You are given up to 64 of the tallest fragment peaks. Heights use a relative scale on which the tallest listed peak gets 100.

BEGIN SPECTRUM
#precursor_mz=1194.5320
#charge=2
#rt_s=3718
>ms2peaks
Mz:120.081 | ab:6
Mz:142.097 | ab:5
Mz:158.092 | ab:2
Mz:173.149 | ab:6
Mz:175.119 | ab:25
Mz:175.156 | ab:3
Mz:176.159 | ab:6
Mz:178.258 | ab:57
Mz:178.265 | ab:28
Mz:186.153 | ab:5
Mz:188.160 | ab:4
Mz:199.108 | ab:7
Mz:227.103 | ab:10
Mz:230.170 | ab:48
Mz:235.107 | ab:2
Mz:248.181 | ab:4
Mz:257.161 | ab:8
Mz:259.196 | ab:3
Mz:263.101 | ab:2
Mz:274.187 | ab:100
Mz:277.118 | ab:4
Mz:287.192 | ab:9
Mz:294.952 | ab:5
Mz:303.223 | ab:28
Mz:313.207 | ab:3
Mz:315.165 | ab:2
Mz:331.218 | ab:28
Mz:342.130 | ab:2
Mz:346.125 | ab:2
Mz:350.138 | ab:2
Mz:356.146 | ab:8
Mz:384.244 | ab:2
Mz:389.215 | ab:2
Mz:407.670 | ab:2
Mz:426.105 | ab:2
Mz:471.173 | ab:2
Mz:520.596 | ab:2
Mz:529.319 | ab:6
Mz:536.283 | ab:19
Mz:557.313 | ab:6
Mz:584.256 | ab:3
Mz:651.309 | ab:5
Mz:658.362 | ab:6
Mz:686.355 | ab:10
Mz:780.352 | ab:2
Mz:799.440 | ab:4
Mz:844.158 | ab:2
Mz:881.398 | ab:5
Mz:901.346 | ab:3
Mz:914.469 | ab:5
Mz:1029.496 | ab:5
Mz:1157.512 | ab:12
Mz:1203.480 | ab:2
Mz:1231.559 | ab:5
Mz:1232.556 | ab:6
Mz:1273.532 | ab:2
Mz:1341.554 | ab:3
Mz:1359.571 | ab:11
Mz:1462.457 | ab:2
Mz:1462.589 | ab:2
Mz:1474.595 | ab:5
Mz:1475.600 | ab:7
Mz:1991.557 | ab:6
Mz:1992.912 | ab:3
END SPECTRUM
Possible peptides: {"[+229.1629]-TPEELDDSDFETEDFDVR": 0.99}
Modifications: a TMT 6/10/11-plex tag on the N-terminus
Molecular formula: C99[13C]4H151N22[15N]O42
Precursor error: +0.1 ppm
Matched intensity: 70%
Bonds covered: 14 of 17
Protein match: Catenin alpha-1 (Ctnna1, G3HEY9)
Location: 634-651
Protein's organism: Cricetulus griseus
Observed mass: 2387.049 Da
Stretches of unproven order: P2-E3, S8-D9, F10-E11
Peak assignments: y1 (175.119) | y2 (274.187) | y3 (389.215) | y4 (536.283) | y5 (651.309) | y6 (780.352) | y7 (881.398) | y9 (1157.512) | y11 (1359.571) | y12 (1474.595) | b1 (331.218) | b3 (557.313) | b4 (686.355) | b5 (799.440) | b6 (914.469) | b7 (1029.496) | b9 (1231.559) | y1-NH3 (158.092) | y2-NH3 (257.161) | y11-H2O (1341.554) | a1 (303.223) | a3 (529.319) | a4 (658.362) | internal PE-CO (199.108) | internal PE (227.103) | internal DF-CO (235.107) | internal DF (263.101) | internal FE (277.118) | internal TED (346.125) | internal SDF (350.138) | internal PEE (356.146) | internal PEELD (584.256) | imm. F (120.081) | intact tag (230.170) | b9 isotope (1232.556) | y12 isotope (1475.600)

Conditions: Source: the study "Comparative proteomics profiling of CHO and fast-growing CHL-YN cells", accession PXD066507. Biological source: Cricetulus griseus. Proteolytic enzyme: trypsin. Mass spectrometer Orbitrap Fusion Lumos, fragmentation HCD.